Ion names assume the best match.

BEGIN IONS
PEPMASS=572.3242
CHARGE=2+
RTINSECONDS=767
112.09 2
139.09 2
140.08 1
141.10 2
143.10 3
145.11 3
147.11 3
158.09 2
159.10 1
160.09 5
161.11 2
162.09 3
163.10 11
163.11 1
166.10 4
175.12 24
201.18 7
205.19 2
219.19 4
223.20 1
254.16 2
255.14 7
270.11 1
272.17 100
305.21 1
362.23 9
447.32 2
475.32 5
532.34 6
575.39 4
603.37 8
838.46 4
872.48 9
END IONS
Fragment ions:
m/z 175.12: y1 +R
m/z 272.17: y2 +P
m/z 362.23: b1 +[+304.2054]-G
m/z 475.32: b2 +L
m/z 532.34: b3 +G
m/z 603.37: b4 +A
m/z 872.48: b7 +PGD
m/z 158.09: y1-NH3
m/z 254.16: y2-H2O
m/z 255.14: y2-NH3
m/z 447.32: a2
m/z 270.11: int PGD
m/z 112.09: immonium R-NH3
Shortlist:
1. [+304.2054]-GLGAPGDPR, 0.99
Modified residues: an iTRAQ 8-plex tag on the N-terminus
Chemical formula: C42[13C]7H82N15[15N]O15
Theoretical neutral mass: 1142.6351 Da
Precursor mass error: -1.1 ppm
Cleavages seen: 6 of 8
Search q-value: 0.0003
Precursor neutral mass: 1142.634 Da

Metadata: The sample was obtained from Acanthochromis polyacanthus. Sample details: material: whole brain; time: juvenile, 5 weeks old; extract: protein, tryptic peptides, SCX fractionated; mixed channels: control and elevated CO2 (short-term, long-term, inter-generational) for sensitive and tolerant parental phenotypes. Proteins were subjected to digestion with trypsin. Instrument for these spectra: Q Exactive HF.